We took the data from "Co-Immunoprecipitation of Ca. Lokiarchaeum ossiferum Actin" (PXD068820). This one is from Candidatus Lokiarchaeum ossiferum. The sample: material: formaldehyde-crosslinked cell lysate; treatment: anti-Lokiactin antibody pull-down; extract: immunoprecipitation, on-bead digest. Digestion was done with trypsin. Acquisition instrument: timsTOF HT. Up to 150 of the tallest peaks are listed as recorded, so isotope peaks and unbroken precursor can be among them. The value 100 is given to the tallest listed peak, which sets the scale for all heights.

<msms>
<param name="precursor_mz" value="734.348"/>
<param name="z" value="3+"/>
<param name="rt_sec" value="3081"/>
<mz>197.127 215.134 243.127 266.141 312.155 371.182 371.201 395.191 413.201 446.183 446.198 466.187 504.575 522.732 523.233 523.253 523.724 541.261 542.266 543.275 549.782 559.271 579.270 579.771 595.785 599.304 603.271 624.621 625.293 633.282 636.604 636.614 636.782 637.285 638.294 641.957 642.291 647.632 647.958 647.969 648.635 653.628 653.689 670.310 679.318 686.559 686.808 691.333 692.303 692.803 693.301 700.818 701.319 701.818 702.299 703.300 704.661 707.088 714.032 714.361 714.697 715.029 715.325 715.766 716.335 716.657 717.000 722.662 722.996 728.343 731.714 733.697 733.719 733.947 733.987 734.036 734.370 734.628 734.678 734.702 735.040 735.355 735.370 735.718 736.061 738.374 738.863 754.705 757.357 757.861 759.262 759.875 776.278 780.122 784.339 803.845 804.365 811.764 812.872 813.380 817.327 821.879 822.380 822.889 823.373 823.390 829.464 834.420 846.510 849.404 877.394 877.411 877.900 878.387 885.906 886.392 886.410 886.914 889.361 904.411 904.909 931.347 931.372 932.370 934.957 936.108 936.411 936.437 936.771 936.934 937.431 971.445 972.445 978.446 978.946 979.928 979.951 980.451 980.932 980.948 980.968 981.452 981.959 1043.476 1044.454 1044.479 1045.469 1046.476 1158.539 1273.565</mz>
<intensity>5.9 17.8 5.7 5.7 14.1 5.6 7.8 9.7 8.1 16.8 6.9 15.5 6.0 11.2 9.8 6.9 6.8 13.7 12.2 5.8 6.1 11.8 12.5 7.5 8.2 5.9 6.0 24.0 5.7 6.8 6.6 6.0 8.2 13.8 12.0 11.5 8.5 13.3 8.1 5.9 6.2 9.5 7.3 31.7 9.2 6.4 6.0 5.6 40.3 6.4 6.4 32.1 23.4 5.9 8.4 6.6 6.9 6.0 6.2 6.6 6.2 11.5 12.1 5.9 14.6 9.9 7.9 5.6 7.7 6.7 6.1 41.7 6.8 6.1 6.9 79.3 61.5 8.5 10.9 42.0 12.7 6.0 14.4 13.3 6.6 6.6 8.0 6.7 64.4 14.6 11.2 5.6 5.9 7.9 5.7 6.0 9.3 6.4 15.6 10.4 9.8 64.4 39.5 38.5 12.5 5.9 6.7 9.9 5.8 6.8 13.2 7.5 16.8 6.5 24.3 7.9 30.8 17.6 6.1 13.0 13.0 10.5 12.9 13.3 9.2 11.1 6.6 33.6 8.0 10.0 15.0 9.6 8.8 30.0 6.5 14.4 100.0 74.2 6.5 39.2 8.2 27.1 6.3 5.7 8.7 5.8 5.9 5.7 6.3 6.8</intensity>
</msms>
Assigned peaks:
b3-H2O 312.155
b4-H2O 413.201
y7 2+ 466.187
y8 2+ 522.732
y8 2+ isotope 523.233
b5-H2O 541.261
b5 559.271
y9 2+ 579.270
y9 2+ isotope 579.771
y15 3+ 624.621
y10 2+ 636.782
b6-H2O 670.310
y17 3+ 691.333
y11-NH3 2+ 692.303
y11-NH3 2+ isotope 692.803
y11-NH3 2+ 2nd isotope 693.301
y11 2+ 700.818
y11 2+ isotope 701.319
y11 2+ 2nd isotope 701.818
y5 702.299
y5 isotope 703.300
prec-H2O 3+ 728.343
y12 2+ 757.357
y12 2+ isotope 757.861
y13-H2O 2+ 812.872
y13-H2O 2+ isotope 813.380
y6 817.327
y13 2+ 821.879
y13 2+ isotope 822.380
y14-NH3 2+ 877.394
y14-NH3 2+ isotope 877.900
y14 2+ 885.906
y14 2+ isotope 886.410
y14 2+ 2nd isotope 886.914
y7 931.372
y7 isotope 932.370
y15 2+ 936.437
y15 2+ isotope 936.934
y15 2+ 2nd isotope 937.431
y16-NH3 2+ 971.445
y16 2+ 979.951
y16 2+ isotope 980.451
y16 2+ 2nd isotope 980.948
y16 2+ 3rd isotope 981.452
y8 1044.454
b9 1044.479
Proposed peptides: {"ELSTQEIQDIINDC[+57.0215]THER": "firm, 99%"}
PTMs: carbamidomethylation on C14
Molecular formula: C89H145N27O36S
Monoisotopic mass: 2200.0066 Da
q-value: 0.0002
Organism: Candidatus Lokiarchaeum
Order not shown by the fragments: C14-R18